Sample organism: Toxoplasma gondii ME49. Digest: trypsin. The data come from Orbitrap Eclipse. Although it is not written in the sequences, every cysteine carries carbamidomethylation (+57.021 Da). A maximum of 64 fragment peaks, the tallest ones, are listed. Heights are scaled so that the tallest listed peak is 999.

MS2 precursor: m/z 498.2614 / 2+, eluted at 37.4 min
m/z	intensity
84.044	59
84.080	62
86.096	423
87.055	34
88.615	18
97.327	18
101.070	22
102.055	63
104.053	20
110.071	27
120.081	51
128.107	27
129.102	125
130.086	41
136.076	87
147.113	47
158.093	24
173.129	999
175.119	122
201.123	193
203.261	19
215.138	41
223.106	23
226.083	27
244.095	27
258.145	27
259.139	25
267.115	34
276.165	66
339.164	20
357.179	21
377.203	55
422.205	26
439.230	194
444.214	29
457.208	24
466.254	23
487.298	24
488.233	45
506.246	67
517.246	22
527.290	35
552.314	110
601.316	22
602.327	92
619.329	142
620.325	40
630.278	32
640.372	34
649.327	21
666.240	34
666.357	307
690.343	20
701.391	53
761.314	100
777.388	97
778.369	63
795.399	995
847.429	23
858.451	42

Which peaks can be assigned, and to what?
84.04 imm. E-H2O; 86.10 imm. L/I; 87.06 imm. N; 102.06 imm. E; 136.08 imm. Y; 158.09 y1-NH3; 173.13 a2; 175.12 y1; 201.12 b2; 226.08 int(EN-H2O); 244.10 int(EN); 259.14 y2-NH3; 276.17 y2; 339.16 int(IEN-H2O); 357.18 int(IEN); 422.21 y3-NH3; 439.23 y3; 552.31 y4; 649.33 y5-NH3; 666.36 y5; 777.39 y6-H2O; 778.37 y6-NH3; 795.40 y6

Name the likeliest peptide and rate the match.
SIENLYTR, probability 99%

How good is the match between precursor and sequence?
Calculation gives m/z 498.2615, hence an error of -0.1 ppm.

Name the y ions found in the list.
y1, y2, y3, y4, y5 and y6.

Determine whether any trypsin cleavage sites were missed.
There are none.